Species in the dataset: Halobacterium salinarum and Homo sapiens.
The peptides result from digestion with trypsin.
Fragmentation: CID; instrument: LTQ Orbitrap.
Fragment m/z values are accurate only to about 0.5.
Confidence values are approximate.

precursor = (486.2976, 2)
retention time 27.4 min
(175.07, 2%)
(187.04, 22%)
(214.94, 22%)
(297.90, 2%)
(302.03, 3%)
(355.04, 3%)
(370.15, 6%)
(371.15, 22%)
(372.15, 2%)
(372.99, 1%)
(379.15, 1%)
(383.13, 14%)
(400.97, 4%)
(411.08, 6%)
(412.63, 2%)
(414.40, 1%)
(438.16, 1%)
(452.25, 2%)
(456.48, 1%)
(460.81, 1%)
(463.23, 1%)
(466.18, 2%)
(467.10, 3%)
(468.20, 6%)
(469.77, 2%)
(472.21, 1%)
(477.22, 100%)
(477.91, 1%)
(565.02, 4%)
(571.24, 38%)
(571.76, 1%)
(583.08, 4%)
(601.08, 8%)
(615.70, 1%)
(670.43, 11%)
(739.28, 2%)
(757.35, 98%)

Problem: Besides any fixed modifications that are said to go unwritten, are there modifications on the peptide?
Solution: No, there is none to report.

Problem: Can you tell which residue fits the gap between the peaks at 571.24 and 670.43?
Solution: Gap of 99.19 observed, consistent with residue mass 99.07 for valine (V).

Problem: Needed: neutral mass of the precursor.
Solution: 970.581 Da; that is (m/z − 1.00728) times 2.

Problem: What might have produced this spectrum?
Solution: TLSVSLPVR
Estimated confidence: high
Next best: n/a

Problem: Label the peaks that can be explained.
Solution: 477.22 = precursor-H2O++ | 757.35 = y7 | 571.24 = y5 | 371.15 = y3 | 187.04 = a2 | 214.94 = b2 | 383.13 = b4-H2O | 670.43 = y6 | 601.08 = b6 | 370.15 = y7-H2O++ | 583.08 = b6-H2O | 400.97 = b4 | 467.10 = y4-NH3 | 302.03 = b3 | 175.07 = y1 | 372.15 = y3 iso1

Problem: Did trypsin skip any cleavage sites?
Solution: None present.

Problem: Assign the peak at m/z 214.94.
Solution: The ion at m/z 214.94 is b2, corresponding to the first 2 residues (TL), charge 1+.

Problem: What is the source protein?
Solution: Glutamate dehydrogenase A2 (gdhA2, Q9HQE1, Halobacterium salinarum), residues 37 to 45.

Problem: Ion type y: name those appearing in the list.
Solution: y1, y3, y5, y6 and y7.